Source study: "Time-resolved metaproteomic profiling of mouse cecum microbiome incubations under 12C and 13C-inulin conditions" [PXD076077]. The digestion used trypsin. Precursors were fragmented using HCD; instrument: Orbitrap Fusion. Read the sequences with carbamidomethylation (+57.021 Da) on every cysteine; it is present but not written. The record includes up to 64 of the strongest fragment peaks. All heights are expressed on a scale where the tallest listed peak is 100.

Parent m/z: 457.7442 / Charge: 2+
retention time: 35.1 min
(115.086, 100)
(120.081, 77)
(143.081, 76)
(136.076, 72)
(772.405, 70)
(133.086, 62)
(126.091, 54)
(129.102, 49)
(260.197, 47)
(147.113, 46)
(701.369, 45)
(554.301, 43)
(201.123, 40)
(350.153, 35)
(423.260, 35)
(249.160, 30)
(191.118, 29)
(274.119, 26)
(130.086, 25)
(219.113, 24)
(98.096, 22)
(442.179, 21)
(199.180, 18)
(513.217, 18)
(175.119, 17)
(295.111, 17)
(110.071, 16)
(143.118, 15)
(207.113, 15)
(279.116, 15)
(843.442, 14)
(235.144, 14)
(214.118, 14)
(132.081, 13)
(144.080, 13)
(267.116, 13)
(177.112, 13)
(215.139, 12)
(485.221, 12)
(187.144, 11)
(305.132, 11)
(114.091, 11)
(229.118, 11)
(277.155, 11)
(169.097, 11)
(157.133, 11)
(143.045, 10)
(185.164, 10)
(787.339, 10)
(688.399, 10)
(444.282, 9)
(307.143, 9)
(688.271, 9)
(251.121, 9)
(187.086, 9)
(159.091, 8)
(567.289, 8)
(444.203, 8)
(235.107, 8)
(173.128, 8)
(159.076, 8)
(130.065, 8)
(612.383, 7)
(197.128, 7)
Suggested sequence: AAAFMYIK, confident, 99%
PTMs: none; Formula: C44H67N9O10S; Monoisotopic mass: 913.4732 Da; Precursor mass error: +0.8 ppm; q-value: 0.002; Observed mass: 913.474 Da; Order not shown by the fragments: none
What each peak is:
(115.086, 100) <a2>
(120.081, 77) <immonium F>
(143.081, 76) <b2>
(136.076, 72) <immonium Y>
(772.405, 70) <y6>
(133.086, 62) <?>
(126.091, 54) <?>
(129.102, 49) <y1-H2O>
(260.197, 47) <y2>
(147.113, 46) <y1>
(701.369, 45) <y5>
(554.301, 43) <y4>
(201.123, 40) <?>
(350.153, 35) <int. AFM>
(423.260, 35) <y3>
(249.160, 30) <int. YI-CO>
(191.118, 29) <int. AF-CO>
(274.119, 26) <?>
(130.086, 25) <y1-NH3>
(219.113, 24) <int. AF>
(98.096, 22) <?>
(442.179, 21) <int. FMY>
(199.180, 18) <?>
(513.217, 18) <int. AFMY>
(175.119, 17) <?>
(295.111, 17) <int. MY>
(110.071, 16) <?>
(143.118, 15) <?>
(207.113, 15) <?>
(279.116, 15) <int. FM>
(843.442, 14) <y7>
(235.144, 14) <?>
(214.118, 14) <b3>
(132.081, 13) <?>
(144.080, 13) <?>
(267.116, 13) <int. MY-CO>
(177.112, 13) <?>
(215.139, 12) <?>
(485.221, 12) <?>
(187.144, 11) <?>
(305.132, 11) <?>
(114.091, 11) <?>
(229.118, 11) <?>
(277.155, 11) <int. YI>
(169.097, 11) <?>
(157.133, 11) <?>
(143.045, 10) <?>
(185.164, 10) <?>
(787.339, 10) <?>
(688.399, 10) <?>
(444.282, 9) <?>
(307.143, 9) <?>
(688.271, 9) <?>
(251.121, 9) <int. FM-CO>
(187.086, 9) <?>
(159.091, 8) <?>
(567.289, 8) <?>
(444.203, 8) <?>
(235.107, 8) <?>
(173.128, 8) <?>
(159.076, 8) <?>
(130.065, 8) <?>
(612.383, 7) <?>
(197.128, 7) <?>